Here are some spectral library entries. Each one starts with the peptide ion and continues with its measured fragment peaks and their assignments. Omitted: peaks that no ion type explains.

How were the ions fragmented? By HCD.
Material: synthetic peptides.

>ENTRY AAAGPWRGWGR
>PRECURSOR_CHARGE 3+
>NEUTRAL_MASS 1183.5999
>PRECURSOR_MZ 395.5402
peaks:
(112.087, 391) (Imm-R-17),
(115.087, 3823) (a2),
(127.087, 450) (internal GP-28),
(129.066, 210) (internal AG),
(143.082, 2644) (b2),
(155.081, 396) (internal GP),
(158.092, 301) (y1-17),
(159.092, 336) (Imm-W),
(175.119, 1065) (y1),
(215.114, 212) (y2-17),
(226.119, 203) (internal AGP),
(232.140, 286) (y2),
(256.144, 325) (internal PW-28),
(284.138, 263) (internal PW),
(409.214, 685) (y6^2),
(418.218, 187) (y3),
(449.226, 1758) (y7-17^2),
(457.741, 1703) (y7^2),
(475.241, 1688) (y4),
(477.738, 1537) (y8-17^2),
(486.252, 4248) (y8^2),
(513.257, 597) (y9-17^2),
(521.770, 9999) (y9^2),
(557.288, 3271) (y10^2),
(614.315, 782) (y5-17),
(740.362, 178) (internal PWRGWG),
(800.395, 1040) (y6-17),
(897.443, 317) (y7-17),
(954.469, 316) (y8-17)
//
Certainty: 99%